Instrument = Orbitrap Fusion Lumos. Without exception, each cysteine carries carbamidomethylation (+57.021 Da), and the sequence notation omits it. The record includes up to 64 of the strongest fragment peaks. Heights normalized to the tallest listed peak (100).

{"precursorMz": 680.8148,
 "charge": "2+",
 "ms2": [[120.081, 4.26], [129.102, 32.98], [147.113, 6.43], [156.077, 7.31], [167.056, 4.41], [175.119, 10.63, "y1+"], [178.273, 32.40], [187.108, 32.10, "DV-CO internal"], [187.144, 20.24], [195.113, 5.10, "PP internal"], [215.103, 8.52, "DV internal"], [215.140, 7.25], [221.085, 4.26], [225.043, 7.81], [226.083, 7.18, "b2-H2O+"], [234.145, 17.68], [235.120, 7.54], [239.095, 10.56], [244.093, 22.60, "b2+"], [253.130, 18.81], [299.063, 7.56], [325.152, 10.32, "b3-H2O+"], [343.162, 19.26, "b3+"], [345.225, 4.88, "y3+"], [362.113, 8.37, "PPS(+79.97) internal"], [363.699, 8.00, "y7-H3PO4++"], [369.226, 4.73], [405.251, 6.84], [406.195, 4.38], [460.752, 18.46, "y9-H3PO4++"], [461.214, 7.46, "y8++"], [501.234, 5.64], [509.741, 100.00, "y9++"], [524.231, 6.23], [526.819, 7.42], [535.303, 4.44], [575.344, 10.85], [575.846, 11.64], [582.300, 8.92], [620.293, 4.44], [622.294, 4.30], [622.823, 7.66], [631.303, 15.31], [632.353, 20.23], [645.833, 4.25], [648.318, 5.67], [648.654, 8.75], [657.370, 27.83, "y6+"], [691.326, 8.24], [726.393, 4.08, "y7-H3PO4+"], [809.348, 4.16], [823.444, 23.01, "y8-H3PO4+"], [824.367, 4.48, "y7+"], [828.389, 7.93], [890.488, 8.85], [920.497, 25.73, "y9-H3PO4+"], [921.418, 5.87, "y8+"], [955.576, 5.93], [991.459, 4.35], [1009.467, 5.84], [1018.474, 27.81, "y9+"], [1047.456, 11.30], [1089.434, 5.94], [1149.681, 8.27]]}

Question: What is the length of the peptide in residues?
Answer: Length: 12 residues.

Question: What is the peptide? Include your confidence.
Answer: QDVPPS(+79.97)PSQVAR
Probability: 98%

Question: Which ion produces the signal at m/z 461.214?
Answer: At m/z 461.214 the ion is y8++, which denotes the last 8 residues (PSPSQVAR), charge 2+.

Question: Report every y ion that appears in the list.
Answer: y1, y3, y6, y7, y8 and y9.

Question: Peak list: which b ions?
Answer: b2 and b3.

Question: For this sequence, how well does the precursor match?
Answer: Against the calculated m/z of 680.8165, the error is -2.5 ppm.